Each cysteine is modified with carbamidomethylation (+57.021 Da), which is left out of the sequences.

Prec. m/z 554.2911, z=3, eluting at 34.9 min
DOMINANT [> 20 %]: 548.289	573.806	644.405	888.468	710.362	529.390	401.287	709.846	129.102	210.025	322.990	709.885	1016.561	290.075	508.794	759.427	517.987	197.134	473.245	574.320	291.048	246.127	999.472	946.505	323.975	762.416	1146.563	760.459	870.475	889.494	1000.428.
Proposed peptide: EIECLKEDDKILR
P(correct): 99%
PTMs: only the fixed ones | Formula: C70H121N19O25S | Monoisotopic mass: 1659.8502 Da | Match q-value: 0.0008 | Precursor neutral mass: 1659.851 Da | Order taken from the database: E1-L5, I11-R13
Peak labels: 401.29 is y3, 508.79 is y8^2, 529.39 is y4, 548.29 is prec-H2O^3, 644.41 is y5, 759.43 is y6, 870.48 is y7-H2O, 888.47 is y7, 1000.43 is b8-NH3, 1016.56 is y8

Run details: The peptides come from proteins digested with trypsin.